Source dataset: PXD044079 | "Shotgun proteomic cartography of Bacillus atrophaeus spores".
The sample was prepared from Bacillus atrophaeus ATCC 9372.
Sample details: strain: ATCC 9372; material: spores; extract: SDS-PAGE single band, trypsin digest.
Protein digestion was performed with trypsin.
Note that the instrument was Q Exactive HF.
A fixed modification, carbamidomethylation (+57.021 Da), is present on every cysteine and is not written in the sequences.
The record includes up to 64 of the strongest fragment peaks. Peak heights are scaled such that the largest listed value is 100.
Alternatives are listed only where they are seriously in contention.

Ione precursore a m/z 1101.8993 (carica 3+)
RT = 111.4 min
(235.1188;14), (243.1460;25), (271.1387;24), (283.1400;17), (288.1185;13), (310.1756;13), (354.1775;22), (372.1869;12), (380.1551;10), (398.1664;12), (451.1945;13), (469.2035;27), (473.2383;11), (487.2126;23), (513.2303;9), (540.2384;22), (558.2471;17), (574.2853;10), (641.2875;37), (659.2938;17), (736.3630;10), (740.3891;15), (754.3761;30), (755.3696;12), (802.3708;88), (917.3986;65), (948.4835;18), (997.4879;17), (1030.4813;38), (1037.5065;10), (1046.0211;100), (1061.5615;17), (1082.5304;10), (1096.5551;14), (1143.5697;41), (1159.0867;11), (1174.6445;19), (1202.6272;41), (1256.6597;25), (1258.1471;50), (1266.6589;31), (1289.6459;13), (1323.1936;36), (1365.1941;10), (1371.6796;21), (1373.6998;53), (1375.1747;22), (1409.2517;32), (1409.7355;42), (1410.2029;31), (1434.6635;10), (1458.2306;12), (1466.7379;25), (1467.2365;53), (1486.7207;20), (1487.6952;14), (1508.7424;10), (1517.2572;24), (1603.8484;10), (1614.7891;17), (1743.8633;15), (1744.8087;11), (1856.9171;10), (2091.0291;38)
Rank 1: AGAATDATIQSLLPHLEKDDILIDGGNTYYK (99%)
Intensity explained: 79%
Bond coverage: 23 of 30
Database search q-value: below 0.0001
Neutral mass: 3302.676 Da
Order taken from the database: A1-A4, G25-N27, Y30-K31
Interpreted peaks: 1046.0211 y18(2+), 802.3708 y7, 917.3986 y8, 1467.2365 y26(2+) M+1, 1373.6998 y24(2+), 1258.1471 y22-17(2+), 1202.6272 y21(2+), 1143.5697 y10, 2091.0291 y18, 1030.4813 y9, 641.2875 b8-18, 1323.1936 y23(2+), 1409.2517 y25(2+), 1266.6589 y22(2+), 754.3761 b9-18, 469.2035 b6-18, 1466.7379 y26(2+), 1256.6597 y11, 243.1460 a4, 271.1387 b4, 1517.2572 y27(2+), 487.2126 b6, 354.1775 b5-18, 540.2384 b7-18, 1371.6796 y12, 1486.7207 y13, 997.4879 y17(2+), 659.2938 b8, 1614.7891 y14, 558.2471 b7, 1743.8633 y15, 235.1188 int PH, 310.1756 y2, 288.1185 int ATD, 372.1869 b5, 1458.2306 y26-17(2+), 473.2383 y3, 1159.0867 y20(2+), 1856.9171 y16, 1037.5065 y18-17(2+), 1508.7424 y27-17(2+), 1365.1941 y24-17(2+), 1082.5304 b12-18, 574.2853 y4